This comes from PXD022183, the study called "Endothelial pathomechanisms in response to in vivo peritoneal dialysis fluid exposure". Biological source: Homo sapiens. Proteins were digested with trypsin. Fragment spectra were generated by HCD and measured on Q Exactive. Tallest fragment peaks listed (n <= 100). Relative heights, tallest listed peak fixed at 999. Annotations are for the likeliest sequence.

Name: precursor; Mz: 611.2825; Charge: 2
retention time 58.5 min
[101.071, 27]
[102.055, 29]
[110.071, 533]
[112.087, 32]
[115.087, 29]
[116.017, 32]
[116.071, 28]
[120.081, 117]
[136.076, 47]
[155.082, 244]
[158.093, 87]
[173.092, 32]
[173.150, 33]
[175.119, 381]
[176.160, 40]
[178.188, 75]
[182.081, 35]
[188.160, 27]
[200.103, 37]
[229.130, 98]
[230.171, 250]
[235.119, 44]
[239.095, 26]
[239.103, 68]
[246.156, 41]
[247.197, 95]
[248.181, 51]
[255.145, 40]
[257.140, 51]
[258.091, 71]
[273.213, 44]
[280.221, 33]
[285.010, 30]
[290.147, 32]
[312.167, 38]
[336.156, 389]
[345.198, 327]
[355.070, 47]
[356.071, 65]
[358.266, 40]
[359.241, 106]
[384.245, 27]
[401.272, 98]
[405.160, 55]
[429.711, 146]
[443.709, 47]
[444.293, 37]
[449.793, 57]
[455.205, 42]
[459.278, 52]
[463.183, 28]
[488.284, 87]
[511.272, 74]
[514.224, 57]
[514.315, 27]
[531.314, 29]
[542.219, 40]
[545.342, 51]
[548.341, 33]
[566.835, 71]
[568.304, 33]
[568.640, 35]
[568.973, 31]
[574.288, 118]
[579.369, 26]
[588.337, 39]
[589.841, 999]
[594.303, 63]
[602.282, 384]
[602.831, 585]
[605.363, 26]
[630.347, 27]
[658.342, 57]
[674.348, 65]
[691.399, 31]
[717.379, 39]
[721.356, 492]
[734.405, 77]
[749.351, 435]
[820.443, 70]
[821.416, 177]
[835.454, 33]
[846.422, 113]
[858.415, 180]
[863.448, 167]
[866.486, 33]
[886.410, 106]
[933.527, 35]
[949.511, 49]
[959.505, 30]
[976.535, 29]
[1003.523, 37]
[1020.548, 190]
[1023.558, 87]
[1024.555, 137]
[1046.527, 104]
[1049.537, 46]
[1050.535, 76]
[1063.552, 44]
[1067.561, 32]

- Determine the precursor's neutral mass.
  Applying (m/z − 1.00728) × 2 yields 1220.550 Da.

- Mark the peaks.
  Imm-H = 110.071, a4 = 721.356, b4 = 749.351, y3 = 336.156, b3 = 602.282, b1 = 345.198, tag ion = 230.171, a5 = 858.415, a3 = 574.288, Imm-F = 120.081, b5 = 886.410, y2 = 239.103, internal PC[Carbamidomethyl]F = 405.160, Imm-Y = 136.076, b5(2+) = 443.709, y4-H2O = 455.205, internal PC[Carbamidomethyl]FH = 542.219, y1 = 182.081

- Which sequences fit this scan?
  [TMT6plex]-DPC[Carbamidomethyl]FHPGY, 95%